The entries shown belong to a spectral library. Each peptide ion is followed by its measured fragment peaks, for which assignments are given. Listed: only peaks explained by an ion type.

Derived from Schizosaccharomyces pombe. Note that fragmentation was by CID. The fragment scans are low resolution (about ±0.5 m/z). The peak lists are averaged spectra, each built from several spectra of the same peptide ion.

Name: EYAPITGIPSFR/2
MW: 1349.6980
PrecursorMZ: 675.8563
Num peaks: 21
275.1 20 b2-H2O
293.1 21 b2
346.1 26 b3-H2O
364.2 46 b3
494.4 328 y9++
506.3 999 y4
507.4 52 y4 isotope
529.8 145 y10++
556.2 98 b5-H2O
574.2 29 b5
619.4 55 y5
657.4 141 b6-H2O
714.3 57 b7-H2O
732.4 20 b7
777.4 265 y7
778.4 26 y7 isotope
845.4 305 b8
846.4 33 b8 isotope
890.5 24 y8
987.5 519 y9
1058.6 60 y10
Certainty: 99%

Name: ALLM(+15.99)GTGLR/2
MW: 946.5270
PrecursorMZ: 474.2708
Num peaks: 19
175.2 54 y1
185.2 97 b2
298.3 55 b3
345.3 130 y3
373.3 184 y7-H2O++
382.3 999 y7++
438.9 126 y8++
445.2 156 b4
446.3 123 y4
447.3 48 y4 isotope
503.3 581 y5
504.4 85 y5 isotope
603.4 69 b6
650.4 579 y6
651.3 107 y6 isotope
746.5 67 y7-NH3
755.4 49 b8-H2O
763.4 395 y7
764.4 93 y7 isotope
Certainty: 99%

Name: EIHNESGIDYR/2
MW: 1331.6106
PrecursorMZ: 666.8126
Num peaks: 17
338.3 747 y2
380.2 50 b3
453.3 73 y3
546.0 367 y9++
566.3 26 y4
602.4 134 y10++
605.2 82 b5-H2O or y5-H2O
623.3 125 y5 or b5
657.9 999 precursor-H2O++
710.3 147 y6 or b6
839.3 82 y7
862.4 49 b8-H2O
880.3 51 b8
953.4 144 y8
977.3 471 b9-H2O
978.2 191 b9-H2O isotope
995.5 300 b9
Certainty: 99%

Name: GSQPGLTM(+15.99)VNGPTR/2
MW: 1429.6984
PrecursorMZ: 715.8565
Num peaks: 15
430.3 98 y4
540.3 26 b6
544.4 73 y5
579.9 999 y11++
626.4 61 y6-NH3
644.0 83 y12++
706.7 184 precursor-H2O++
790.3 30 y7
887.6 52 b9
891.5 156 y8
892.5 51 y8 isotope
984.5 31 b10-NH3
1001.6 61 b10
1158.6 223 y11
1159.7 97 y11 isotope
Certainty: 99%

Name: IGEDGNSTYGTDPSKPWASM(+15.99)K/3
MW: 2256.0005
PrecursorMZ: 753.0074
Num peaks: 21
415.2 133 b4
524.2 438 y9++
568.3 96 b6-H2O
569.2 98 b6-NH3
582.2 84 y10++
621.2 55 y5-NH3
660.8 316 y12++
717.3 123 y6-H2O
792.8 188 y14++
810.3 107 b16++
836.6 512 y15++
893.5 75 y16++
922.1 999 y17++
979.6 662 y18++
982.6 91 b19++
1044.1 387 y19++
1047.4 240 y9
1063.6 158 y20-H2O++
1072.8 827 y20++
1210.4 160 b12
1211.6 79 b12 isotope
Certainty: 99%